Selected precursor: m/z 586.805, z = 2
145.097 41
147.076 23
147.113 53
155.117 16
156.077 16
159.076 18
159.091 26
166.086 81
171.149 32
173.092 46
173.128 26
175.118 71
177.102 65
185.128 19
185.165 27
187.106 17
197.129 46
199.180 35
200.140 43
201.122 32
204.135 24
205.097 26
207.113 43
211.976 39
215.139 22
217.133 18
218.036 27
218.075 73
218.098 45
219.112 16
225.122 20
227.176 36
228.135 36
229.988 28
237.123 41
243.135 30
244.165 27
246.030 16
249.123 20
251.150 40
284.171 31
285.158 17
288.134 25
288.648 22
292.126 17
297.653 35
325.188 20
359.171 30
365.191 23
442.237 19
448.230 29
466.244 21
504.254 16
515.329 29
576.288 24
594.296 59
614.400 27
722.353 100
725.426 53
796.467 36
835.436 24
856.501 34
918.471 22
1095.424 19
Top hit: HLNTQQLTAF
Match probability: 99%
Close rivals: -
Modified residues: none
Monoisotopic mass: 1171.5986 Da
From protein: Exosome complex component 10 (EXOSC10, Q01780)
Position in protein: 501-510
Cleavage: one end was not made by the enzyme
Fragment ions: 166.086 -> y1; 237.123 -> y2; 251.150 -> b2; 365.191 -> b3; 466.244 -> b4; 594.296 -> b5; 297.653 -> b5 2+; 722.353 -> b6; 835.436 -> b7; 219.112 -> y2-H2O; 448.230 -> b4-H2O; 576.288 -> b5-H2O; 288.648 -> b5-H2O 2+; 918.471 -> b8-H2O

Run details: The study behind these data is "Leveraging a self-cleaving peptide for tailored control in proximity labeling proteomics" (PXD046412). The specimen is from Homo sapiens. The peptides come from proteins digested with trypsin. Analysis was carried out on Q Exactive HF. Fragments with a clear isotope pattern were recalculated as singly charged ions.